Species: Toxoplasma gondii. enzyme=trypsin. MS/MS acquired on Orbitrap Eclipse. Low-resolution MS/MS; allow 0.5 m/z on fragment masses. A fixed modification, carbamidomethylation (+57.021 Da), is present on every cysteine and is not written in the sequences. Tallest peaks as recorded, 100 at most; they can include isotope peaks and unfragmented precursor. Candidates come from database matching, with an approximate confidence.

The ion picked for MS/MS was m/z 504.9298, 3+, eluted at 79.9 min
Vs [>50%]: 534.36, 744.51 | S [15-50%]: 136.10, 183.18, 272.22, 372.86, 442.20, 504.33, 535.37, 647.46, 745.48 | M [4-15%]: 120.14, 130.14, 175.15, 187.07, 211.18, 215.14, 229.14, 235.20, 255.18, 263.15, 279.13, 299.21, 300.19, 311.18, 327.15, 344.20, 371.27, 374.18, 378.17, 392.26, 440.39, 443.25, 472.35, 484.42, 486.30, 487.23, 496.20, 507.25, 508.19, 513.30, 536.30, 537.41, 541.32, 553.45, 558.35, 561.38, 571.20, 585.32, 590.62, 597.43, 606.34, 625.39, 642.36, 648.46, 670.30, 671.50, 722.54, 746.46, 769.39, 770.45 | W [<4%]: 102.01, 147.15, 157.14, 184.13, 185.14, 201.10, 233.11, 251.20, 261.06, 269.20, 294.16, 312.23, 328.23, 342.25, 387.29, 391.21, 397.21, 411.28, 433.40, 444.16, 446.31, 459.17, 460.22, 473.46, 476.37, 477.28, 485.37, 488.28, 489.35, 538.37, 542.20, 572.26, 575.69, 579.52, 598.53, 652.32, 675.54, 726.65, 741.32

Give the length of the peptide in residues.
12 amino acid residues.

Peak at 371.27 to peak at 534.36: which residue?
The residue mass of tyrosine (Y) is 163.06, which matches the gap of 163.09.

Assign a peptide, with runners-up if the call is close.
  YYDVEVPIYVPR, almost certain, 99%

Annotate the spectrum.
y1 175.15
y2 272.22
y3 371.27
y4 534.36
y5 647.46
y6 744.51
y6^2 372.86
b2 327.15
b3 442.20
b4 541.32
b5 670.30
b6 769.39
y2-NH3 255.18
a2 299.21
imm. Y 136.10
b3+i 443.25
y4+i 535.37
b4+i 542.20
y5+i 648.46
y6+i 745.48
b6+i 770.45

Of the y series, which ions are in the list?
y1, y2, y3, y4, y5 and y6.

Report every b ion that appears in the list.
b2, b3, b4, b5 and b6.